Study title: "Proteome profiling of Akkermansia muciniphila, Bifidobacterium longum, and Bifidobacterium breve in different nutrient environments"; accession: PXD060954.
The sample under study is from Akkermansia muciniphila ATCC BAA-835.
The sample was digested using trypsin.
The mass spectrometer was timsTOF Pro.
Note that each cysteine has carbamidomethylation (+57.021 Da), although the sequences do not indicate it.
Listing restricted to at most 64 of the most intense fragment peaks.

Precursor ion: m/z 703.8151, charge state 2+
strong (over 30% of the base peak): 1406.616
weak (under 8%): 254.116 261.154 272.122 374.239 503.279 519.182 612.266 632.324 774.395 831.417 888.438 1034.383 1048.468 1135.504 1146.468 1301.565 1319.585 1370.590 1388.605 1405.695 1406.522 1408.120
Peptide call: SPSSCGGAAEEINK (prob. 0.99)
Modifications: only the fixed ones
Elemental formula: C55H91N17O24S
Precursor error: +0.9 ppm
Cleavages seen: 10 of 13
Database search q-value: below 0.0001
Protein: 3-oxoacyl-[acyl-carrier-protein] reductase (Amuc_0994, B2UQT7)
Precursor neutral mass: 1405.616 Da
Fragment matches: 261.154 (y2) | 374.239 (y3) | 503.279 (y4) | 632.324 (y5) | 774.395 (y7) | 831.417 (y8) | 888.438 (y9) | 1048.468 (y10) | 1135.504 (y11) | 1319.585 (y13) | 272.122 (b3) | 519.182 (b5) | 1146.468 (b12) | 1301.565 (y13-H2O) | 254.116 (b3-H2O) | 1406.616 (p)